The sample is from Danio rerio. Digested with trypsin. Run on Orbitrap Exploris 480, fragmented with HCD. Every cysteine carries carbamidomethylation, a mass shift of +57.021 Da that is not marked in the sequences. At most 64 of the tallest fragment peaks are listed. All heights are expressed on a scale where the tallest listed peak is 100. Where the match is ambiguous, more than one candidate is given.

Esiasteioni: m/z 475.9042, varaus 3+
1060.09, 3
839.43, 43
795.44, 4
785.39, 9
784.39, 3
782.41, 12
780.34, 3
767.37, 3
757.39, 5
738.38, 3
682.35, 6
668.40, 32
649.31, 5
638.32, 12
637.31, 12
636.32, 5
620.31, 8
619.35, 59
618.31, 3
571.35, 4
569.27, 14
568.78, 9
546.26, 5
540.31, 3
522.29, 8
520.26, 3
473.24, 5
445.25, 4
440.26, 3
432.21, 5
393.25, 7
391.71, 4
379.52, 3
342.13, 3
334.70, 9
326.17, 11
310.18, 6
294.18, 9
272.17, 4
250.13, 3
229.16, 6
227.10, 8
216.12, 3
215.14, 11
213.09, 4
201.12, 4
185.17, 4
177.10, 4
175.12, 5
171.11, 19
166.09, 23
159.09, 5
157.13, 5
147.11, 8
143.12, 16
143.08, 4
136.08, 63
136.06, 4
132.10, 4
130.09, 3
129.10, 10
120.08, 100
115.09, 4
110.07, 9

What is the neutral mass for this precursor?
1424.691 Da, the result of (m/z minus 1.00728) times 3.

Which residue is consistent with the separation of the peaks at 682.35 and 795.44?
The difference is 113.09, which corresponds to leucine or isoleucine (L/I), residue mass 113.08.

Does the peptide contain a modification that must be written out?
Nope.

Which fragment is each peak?
m/z 175.12: y(1) +R
m/z 272.17: y(2) +P
m/z 432.21: y(3) +C
m/z 569.27: y(4) +H
m/z 682.35: y(5) +L
m/z 795.44: y(6) +L
m/z 520.26: y(8)++ +DE
m/z 568.78: y(9)++ +P
m/z 143.08: b(2) +AA
m/z 839.43: b(8)-H2O
m/z 115.09: a(2)
m/z 342.13: internal-PDE
m/z 110.07: Imm-H
m/z 120.08: Imm-F

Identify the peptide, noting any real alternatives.
AAFPDELLHCPR 99%

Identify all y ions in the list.
y1, y2, y3, y4, y5, y6, y8 and y9.

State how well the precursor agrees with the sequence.
Calculated m/z: 475.9030; error: +2.6 ppm.

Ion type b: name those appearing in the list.
b2.